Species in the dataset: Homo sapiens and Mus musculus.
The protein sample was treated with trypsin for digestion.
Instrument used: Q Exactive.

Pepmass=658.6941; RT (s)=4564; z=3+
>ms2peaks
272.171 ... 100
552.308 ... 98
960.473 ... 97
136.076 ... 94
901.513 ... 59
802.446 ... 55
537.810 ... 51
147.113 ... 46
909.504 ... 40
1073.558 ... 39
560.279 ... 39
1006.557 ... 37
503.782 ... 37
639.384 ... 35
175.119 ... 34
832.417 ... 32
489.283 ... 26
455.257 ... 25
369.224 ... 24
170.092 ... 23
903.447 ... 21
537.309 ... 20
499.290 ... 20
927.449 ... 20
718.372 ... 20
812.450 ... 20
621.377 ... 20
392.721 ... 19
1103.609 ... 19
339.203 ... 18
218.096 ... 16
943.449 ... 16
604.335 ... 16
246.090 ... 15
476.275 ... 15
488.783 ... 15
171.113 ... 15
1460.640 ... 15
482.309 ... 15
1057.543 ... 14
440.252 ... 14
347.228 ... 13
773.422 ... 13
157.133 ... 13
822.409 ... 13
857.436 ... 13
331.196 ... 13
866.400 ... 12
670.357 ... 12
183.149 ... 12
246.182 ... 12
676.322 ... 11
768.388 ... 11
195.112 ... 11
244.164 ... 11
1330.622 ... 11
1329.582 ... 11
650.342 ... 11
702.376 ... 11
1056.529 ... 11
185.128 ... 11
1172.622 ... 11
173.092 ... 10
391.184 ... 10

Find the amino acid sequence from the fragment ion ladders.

The precursor, m/z 658.6941 with charge state 3+, has neutral mass 1973.060 Da.

y series, read from the C-terminus, beginning at water plus a proton (19.018):
y1 147.113: +128.095 = K
y2 246.182: +99.069 = V
y3 347.228: +101.046 = T
y4 476.275: +129.047 = E
y5 604.335: +128.060 = Q
y6 718.372: +114.037 = N
y7 832.417: +114.045 = N
y8 903.447: +71.030 = A
y9 960.473: +57.026 = G
y10 1073.558: +113.085 = L/I
y11 1172.622: +99.064 = V
MH+ - last y ion: 801.45 = an unresolved gap

Start at 1.007 (a proton) and follow the b series from the N-terminus:
b? 639.384: +638.377 = an unresolved gap
b? 802.446: +163.062 = Y
b? 901.513: +99.067 = V

So far the sequence reads [638.377]YVLGANNQETVK, with masses in place of the unread parts. Leu and Ile weigh the same, so both are written L.

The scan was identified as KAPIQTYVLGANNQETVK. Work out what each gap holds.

638.377: KAPIQT, 638.375 by calculation
Peptide mass: 1973.058 Da (calculated).

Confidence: 99%
Ions assigned: 147.113 = y1, 246.182 = y2, 347.228 = y3, 476.275 = y4, 604.335 = y5, 718.372 = y6, 832.417 = y7, 903.447 = y8, 960.473 = y9, 1073.558 = y10, 1172.622 = y11, 639.384 = b6, 802.446 = b7, 901.513 = b8, 943.449 = y9-NH3, 1056.529 = y10-NH3, 621.377 = b6-H2O, 392.721 = b7-H2O++, 499.290 = b9-NH3++, 171.113 = internal LG, 339.203 = internal PIQ, 440.252 = internal PIQT, 136.076 = Imm-Y